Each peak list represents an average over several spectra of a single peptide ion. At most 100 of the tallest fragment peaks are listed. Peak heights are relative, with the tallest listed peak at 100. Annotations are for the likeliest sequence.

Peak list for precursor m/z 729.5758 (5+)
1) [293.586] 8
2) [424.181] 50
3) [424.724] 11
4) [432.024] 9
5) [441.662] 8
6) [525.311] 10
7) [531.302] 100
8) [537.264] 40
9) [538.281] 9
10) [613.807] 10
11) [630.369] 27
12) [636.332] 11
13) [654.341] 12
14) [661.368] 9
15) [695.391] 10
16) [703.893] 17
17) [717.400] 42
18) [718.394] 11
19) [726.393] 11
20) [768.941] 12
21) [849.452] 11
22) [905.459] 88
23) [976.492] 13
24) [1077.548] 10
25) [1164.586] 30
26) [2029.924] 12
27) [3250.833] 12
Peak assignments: b(5)-H2O+ at 424.181; y(7)++ at 424.724; y(4)+ at 531.302; b(6)-H2O+ at 537.264; y(5)+ at 630.369; b(7)-H2O+ at 636.332; b(7)+ at 654.341; y(6)+ at 717.400; y(6)+ isotope at 718.394; b(15)++ at 768.941; y(8)+ at 905.459; y(9)+ at 976.492; y(10)+ at 1077.548; y(11)+ at 1164.586
Interpretation: ESGPALVKPTQTLTLTCTFSGFSLSTAGMSVGWIR, 90%
Modified residues: none
Elemental formula: C162H259N41O50S2
Share of listed intensity explained: 77%
Bond coverage: 10 of 34
Order not shown by the fragments: E1-V7, K8-L15, T16-L24, G32-R35

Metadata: Which fragmentation method? HCD.